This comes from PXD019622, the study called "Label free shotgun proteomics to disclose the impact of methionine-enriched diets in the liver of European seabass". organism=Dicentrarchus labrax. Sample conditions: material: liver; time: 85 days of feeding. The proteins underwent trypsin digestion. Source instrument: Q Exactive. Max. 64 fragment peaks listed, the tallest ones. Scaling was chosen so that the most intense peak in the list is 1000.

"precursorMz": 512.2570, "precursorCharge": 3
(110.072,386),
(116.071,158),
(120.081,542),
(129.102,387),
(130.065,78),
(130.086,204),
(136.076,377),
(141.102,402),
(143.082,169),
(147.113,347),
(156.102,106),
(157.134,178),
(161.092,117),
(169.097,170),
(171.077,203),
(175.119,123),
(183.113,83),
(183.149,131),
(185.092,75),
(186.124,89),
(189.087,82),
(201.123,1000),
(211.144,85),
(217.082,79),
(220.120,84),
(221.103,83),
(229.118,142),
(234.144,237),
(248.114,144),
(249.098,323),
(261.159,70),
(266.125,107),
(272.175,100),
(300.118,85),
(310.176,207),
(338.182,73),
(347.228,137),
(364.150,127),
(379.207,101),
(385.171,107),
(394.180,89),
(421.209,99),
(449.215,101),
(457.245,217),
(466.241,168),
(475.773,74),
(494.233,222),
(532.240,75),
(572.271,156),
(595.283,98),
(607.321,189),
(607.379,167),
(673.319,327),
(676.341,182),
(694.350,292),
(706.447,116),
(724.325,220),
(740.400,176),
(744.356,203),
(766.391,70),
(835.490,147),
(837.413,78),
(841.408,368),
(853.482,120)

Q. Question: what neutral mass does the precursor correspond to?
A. From (m/z − 1.00728) × 3 we get 1533.749 Da.

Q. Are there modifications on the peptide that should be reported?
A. No reportable modification.

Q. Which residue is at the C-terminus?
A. K = lysine.

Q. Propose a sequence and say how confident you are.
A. {"DIQHLSPATDFYK": "99%"}

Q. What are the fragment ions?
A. 201.123 a2, 120.081 imm. F, 141.102 internal-PA-CO, 129.102 y1-H2O, 110.072 imm. H, 136.076 imm. Y, 841.408 y7, 147.113 y1, 673.319 y5, 694.350 b6, 494.233 b4, 457.245 y3, 310.176 y2, 130.086 y1-NH3, 744.356 y6, 607.321 b5, 676.341 b6-H2O, 169.097 internal-PA, 466.241 a4, 572.271 y4, 229.118 b2, 364.150 internal-TDF, 385.171 internal-PATD, 266.125 internal-QH, 379.207 internal-IQH, 421.209 y7++, 189.087 internal-TD-CO, 217.082 internal-TD, 185.092 internal-SP, 532.240 internal-PATDF, 338.182 internal-HLS

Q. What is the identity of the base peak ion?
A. What appears at m/z 201.123 is a2, namely the first 2 residues (DI), charge 1+, minus CO.